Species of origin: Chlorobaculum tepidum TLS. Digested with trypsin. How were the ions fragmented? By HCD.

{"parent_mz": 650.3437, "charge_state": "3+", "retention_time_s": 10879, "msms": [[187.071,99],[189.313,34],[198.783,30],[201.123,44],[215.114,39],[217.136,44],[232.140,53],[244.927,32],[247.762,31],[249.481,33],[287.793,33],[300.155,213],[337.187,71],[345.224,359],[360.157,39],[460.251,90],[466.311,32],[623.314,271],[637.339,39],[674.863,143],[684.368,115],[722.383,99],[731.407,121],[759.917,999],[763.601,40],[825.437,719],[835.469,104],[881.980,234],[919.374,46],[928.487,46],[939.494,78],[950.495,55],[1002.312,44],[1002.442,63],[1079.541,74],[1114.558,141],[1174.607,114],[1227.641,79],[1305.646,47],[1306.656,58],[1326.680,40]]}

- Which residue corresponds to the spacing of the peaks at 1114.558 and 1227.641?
  The gap comes to 113.083. The residue that fits is leucine or isoleucine (L/I), residue mass 113.084.

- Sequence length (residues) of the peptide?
  The peptide has 17 residues.

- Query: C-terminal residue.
  The residue is arginine (R).

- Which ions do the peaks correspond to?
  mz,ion
232.14,y2
345.22,y3
460.25,y4
623.31,y5
722.38,y6
835.47,y7
950.50,y8
1079.54,y9
674.86,y11++
731.41,y12++
759.92,y13++
825.44,y14++
881.98,y15++
939.49,y16++
187.07,b2
300.16,b3
1114.56,b10
1227.64,b11
215.11,y2-NH3
360.16,internal DLM

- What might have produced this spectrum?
  1. ADLMGIIREDLVYDLGR (confident, 99%)

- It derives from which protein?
  Adenylylsulfate reductase, alpha subunit (apsA, Q8KE27), residues 89 to 105.